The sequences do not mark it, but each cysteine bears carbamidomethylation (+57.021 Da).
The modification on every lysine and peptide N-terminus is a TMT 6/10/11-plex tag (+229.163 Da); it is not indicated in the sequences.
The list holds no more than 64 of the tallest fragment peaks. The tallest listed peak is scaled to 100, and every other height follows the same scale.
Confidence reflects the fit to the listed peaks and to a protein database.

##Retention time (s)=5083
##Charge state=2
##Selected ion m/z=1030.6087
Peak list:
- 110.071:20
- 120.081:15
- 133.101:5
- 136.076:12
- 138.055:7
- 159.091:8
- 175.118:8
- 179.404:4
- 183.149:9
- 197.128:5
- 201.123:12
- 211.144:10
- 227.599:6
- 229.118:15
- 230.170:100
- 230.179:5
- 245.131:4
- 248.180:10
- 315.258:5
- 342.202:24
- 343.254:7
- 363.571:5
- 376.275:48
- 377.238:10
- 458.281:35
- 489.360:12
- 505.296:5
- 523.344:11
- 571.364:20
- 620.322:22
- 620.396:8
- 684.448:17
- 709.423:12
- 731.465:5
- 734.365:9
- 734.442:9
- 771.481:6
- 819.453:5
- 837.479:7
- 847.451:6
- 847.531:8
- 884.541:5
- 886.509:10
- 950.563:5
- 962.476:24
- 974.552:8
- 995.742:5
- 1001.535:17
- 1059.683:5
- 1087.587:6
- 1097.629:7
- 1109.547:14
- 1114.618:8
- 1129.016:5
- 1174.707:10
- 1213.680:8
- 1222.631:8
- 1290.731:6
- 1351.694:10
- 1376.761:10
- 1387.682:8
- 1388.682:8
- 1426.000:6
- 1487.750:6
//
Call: LDILSN[+0.9840]DLVINMLK
Certainty: 99%
Modifications: deamidation on N6
Formula: C87[13C]8H164N18[15N]2O27S
Error: +1.2 ppm
Share of listed intensity explained: 49%
Bond coverage: 13 of 13
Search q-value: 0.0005
Observed mass: 2059.203 Da
Order not shown by the fragments: none
Marked peaks: 230.170: intact tag, 315.258: a1, 342.202: internal DIL, 343.254: b1, 376.275: y1, 458.281: b2, 489.360: y2, 571.364: b3, 620.396: y3, 684.448: b4, 734.442: y4, 771.481: b5, 847.531: y5, 886.509: b6, 1001.535: b7, 1059.683: y7, 1114.618: b8, 1174.707: y8, 1213.680: b9, 1376.761: y10

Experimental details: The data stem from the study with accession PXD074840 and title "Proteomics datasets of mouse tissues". The biological material was derived from Mus musculus. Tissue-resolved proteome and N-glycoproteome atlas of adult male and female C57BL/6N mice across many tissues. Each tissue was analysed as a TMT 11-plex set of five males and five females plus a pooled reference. Recorded for this sample: strain: C57BL/6N; sex: male and female mixed in TMT set. Cleavage enzyme: trypsin. Note that the data were acquired on Orbitrap Exploris 240 with HCD fragmentation.